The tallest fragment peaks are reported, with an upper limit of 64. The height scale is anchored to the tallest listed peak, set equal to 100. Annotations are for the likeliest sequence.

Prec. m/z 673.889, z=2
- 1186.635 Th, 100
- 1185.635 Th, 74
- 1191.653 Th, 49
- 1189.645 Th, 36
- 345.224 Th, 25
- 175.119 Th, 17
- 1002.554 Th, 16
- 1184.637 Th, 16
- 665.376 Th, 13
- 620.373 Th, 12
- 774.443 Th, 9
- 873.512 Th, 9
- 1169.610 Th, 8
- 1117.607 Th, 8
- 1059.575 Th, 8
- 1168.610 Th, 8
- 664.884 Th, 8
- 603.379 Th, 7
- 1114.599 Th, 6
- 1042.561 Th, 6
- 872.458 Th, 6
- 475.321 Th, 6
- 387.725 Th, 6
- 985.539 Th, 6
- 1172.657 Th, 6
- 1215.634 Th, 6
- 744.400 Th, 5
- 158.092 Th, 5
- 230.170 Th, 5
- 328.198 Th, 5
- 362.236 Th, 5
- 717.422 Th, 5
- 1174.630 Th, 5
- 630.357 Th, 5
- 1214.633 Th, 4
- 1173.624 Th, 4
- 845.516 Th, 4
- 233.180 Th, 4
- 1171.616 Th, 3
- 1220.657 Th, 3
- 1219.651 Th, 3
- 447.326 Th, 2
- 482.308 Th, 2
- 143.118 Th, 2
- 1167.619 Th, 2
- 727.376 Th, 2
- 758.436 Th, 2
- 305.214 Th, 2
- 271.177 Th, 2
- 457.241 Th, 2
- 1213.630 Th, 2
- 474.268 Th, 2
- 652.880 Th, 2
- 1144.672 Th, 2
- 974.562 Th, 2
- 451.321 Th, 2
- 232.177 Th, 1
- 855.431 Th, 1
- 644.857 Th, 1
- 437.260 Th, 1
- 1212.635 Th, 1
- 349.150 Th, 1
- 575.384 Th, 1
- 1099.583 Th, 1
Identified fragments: 175.119 y(1), 345.224 y(3), 474.268 y(4), 630.357 y(6), 744.400 y(7), 872.458 y(8), 985.539 y(9), 362.236 b(1), 475.321 b(2), 603.379 b(3), 717.422 b(4), 774.443 b(5), 873.512 b(6), 1002.554 b(7), 1059.575 b(8), 1172.657 b(9), 158.092 y(1)-NH3, 271.177 y(2)-NH3, 328.198 y(3)-NH3, 457.241 y(4)-NH3, 727.376 y(7)-NH3, 855.431 y(8)-NH3, 447.326 a(2), 575.384 a(3), 845.516 a(6), 974.562 a(7), 1144.672 a(9), 664.884 p-H2O²⁺, 665.376 p-NH3²⁺, 305.214 cleaved tag
First choice: [+304.2071]-GLQNGVEGLR
Match probability: 99%
Modified residues: a TMTpro tag on the N-terminus; Monoisotopic mass: 1345.7639 Da; Share of listed intensity explained: 32%; Bonds covered: 9 of 9; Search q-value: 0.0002; Stretches of unproven order: none

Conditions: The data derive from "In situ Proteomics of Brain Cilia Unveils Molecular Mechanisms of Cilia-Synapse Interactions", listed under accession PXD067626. The sample material stems from Mus musculus. Proximity biotinylation with an Arl13b-TurboID knock-in mouse was used to map the proteome of primary cilia in brain and compare it with kidney cilia. Streptavidin-enriched biotinylated proteins from TurboID and control tissues were quantified by multiplexed TMTpro proteomics after high-pH fractionation. Sample details: extract: streptavidin-enriched biotinylated proteins; fraction: fraction 5. enzyme=trypsin. The technique used to fragment the peptides was HCD.